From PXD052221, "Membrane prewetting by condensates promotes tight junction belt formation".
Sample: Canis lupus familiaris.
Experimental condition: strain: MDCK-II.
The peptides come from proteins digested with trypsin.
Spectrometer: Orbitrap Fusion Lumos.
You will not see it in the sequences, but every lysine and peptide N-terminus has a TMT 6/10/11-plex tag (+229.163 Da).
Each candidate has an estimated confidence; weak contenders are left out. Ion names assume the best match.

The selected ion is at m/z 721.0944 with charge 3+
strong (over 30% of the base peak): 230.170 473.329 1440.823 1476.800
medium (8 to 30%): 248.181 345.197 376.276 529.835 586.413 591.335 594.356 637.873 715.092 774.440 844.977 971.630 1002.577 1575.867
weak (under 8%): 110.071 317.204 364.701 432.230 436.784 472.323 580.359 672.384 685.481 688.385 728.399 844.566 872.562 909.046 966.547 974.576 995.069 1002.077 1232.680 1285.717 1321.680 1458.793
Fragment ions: 376.276 = y1+ +K, 473.329 = y2+ +P, 586.413 = y3+ +L, 685.481 = y4+ +V, 974.576 = y7+ +SSD, 909.046 = y13++, 345.197 = b1+ +D, 872.562 = b4+ +GKL, 436.784 = b4++, 971.630 = b5+ +V, 529.835 = b6++ +S, 594.356 = b7++ +E, 637.873 = b8++ +S, 1476.800 = b10+ +SD, 1575.867 = b11+ +V, 844.977 = b12++ +L, 672.384 = b9-H2O++, 1458.793 = b10-H2O+, 317.204 = a1+, 844.566 = a4+, 715.092 = precursor-H2O+++, 230.170 = tag ion
Candidate peptides:
1. DGKLVSESSDVLPK	0.99
Elemental formula: C87[13C]12H168N19[15N]3O30
Theoretical neutral mass: 2160.2610 Da
Precursor error: +0.2 ppm
Explained intensity: 74%
Bond coverage: 10 of 13
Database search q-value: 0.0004
Measured neutral mass: 2160.261 Da